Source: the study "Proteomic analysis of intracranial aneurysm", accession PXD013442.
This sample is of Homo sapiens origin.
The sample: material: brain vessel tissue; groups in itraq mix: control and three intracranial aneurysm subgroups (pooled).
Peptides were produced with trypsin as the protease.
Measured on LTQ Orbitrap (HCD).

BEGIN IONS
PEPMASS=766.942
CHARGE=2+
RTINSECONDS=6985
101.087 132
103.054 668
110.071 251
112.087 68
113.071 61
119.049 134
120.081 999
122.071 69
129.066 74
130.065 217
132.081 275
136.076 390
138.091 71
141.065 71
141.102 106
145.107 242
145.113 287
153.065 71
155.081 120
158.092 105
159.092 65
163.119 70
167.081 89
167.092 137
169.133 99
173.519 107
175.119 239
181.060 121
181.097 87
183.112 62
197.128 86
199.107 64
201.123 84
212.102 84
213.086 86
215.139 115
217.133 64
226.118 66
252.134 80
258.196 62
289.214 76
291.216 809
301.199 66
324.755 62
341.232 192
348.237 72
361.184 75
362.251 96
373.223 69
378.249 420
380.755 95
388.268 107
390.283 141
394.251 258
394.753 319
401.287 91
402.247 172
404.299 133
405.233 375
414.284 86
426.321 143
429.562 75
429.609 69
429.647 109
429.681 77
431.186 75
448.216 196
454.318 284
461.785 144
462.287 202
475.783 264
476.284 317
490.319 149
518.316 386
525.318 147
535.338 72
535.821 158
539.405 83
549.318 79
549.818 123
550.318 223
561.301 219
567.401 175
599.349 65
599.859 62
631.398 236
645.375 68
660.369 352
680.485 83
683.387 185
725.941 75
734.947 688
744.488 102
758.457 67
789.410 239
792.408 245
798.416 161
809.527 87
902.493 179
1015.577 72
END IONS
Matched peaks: precursor-CH4SO++ at 734.947, b3 at 518.316, b2 at 405.233, y6 at 660.369, b3-CH4SO at 454.318, y1 at 175.119, y7 at 789.410, b4 at 631.398, y5 at 561.301, y4 at 448.216, b2-CH4SO at 341.232, y8 at 902.493, b4-CH4SO at 567.401, a3 at 490.319, y1-NH3 at 158.092, b5 at 744.488, b6-CH4SO at 809.527, b5-CH4SO at 680.485, y4-NH3 at 431.186, y3 at 361.184, y9 at 1015.577, imm. R-NH3 at 112.087, b1 at 258.196
Best match: [+144.1021]-LM[+15.9949]LLLEVISGER
Estimated probability: 99%
Modified residues: an iTRAQ 4-plex tag on the N-terminus and oxidation on M2 | Chemical formula: C65[13C]3H121N16[15N]O20S | Matched intensity: 28% | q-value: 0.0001 | Measured neutral mass: 1531.869 Da